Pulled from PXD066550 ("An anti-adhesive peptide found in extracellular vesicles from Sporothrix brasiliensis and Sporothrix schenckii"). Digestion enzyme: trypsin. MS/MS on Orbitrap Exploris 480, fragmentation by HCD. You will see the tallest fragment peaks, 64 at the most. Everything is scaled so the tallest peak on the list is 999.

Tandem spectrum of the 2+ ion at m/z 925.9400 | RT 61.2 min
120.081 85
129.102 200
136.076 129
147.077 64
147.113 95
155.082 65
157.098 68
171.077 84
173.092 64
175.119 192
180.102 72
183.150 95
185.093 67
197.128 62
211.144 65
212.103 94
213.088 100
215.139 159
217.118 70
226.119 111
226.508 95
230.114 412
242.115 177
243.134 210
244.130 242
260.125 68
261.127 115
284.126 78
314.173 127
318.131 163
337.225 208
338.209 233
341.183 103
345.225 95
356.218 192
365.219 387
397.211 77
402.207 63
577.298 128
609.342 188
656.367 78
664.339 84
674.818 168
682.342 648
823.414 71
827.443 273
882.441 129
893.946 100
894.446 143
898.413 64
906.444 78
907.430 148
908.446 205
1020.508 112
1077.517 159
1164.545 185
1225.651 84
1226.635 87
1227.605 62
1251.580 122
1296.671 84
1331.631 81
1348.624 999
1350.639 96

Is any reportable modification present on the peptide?
Yes, record oxidation on M4.

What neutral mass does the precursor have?
The calculation (m/z − 1.00728) × 2 returns 1849.865 Da.

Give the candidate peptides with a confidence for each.
#1 ELLM(ox)PSSGGGGGGAGFDVAR, probability 99%

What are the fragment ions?
  120.08 F immonium
  175.12 y1
  215.14 a2
  243.13 b2
  338.21 b3-H2O
  345.23 y3
  356.22 b3
  664.34 y6
  674.82 y16++
  893.95 precursor-CH4SO++
  894.45 precursor-CH4SO++ iso1
  906.44 y10
  1077.52 y13
  1164.55 y14
  1251.58 y15
  1348.62 y16